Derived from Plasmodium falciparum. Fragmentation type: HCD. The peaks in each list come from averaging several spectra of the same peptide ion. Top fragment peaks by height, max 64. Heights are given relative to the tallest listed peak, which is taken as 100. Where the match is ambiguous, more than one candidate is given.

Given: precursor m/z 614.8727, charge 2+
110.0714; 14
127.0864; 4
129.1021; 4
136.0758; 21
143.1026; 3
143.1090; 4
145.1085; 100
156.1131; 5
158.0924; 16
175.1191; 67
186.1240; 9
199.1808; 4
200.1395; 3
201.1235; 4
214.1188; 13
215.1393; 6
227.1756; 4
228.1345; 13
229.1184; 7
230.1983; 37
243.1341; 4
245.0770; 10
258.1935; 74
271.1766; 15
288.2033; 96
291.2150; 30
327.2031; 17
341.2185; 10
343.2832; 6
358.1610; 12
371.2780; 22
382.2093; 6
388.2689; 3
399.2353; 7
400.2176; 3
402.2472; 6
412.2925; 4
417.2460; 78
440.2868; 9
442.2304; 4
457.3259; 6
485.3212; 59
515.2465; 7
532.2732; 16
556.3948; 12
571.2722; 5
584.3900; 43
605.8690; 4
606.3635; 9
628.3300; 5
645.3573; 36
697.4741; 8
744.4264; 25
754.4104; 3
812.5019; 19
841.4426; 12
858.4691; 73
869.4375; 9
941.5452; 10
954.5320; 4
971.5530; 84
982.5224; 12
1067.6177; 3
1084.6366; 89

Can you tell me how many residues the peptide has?
A total of 9 residues.

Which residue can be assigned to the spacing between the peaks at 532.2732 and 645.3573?
The gap is 113.0841, which matches leucine or isoleucine (L/I), residue mass 113.0841.

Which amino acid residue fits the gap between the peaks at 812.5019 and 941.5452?
Difference 129.0433, in line with glutamate (E) (residue mass 129.0426).

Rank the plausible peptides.
[+144.1021]-LINVIDELR 0.99

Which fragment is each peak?
tag ion = 145.11, y1-NH3 = 158.09, y1 = 175.12, int NV-CO = 186.12, int IN-CO = 200.14, int ID-CO = 201.12, int NV = 214.12, int EL-CO = 215.14, int IN = 228.13, int ID = 229.12, a1 = 230.20, int EL = 243.13, int DE = 245.08, b1 = 258.19, y2-NH3 = 271.18, y2 = 288.20, int INV = 327.20, a2 = 343.28, int IDE = 358.16, b2 = 371.28, y3-H2O = 399.24, y3-NH3 = 400.22, y3 = 417.25, int INVI = 440.29, int NVID = 442.23, a3 = 457.33, b3 = 485.32, y4-NH3 = 515.25, y4 = 532.27, a4 = 556.39, b4 = 584.39, p-H2O++ = 605.87, p-NH3++ = 606.36, y5-NH3 = 628.33, y5 = 645.36, b5 = 697.47, y6 = 744.43, b6 = 812.50, y7-NH3 = 841.44, y7 = 858.47, b7 = 941.55, y8-NH3 = 954.53, y8 = 971.55

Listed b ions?
b1, b2, b3, b4, b5, b6 and b7.

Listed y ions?
y1, y2, y3, y4, y5, y6, y7 and y8.

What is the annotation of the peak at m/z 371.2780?
m/z 371.2780: b2, the first 2 residues (LI), charge 1+.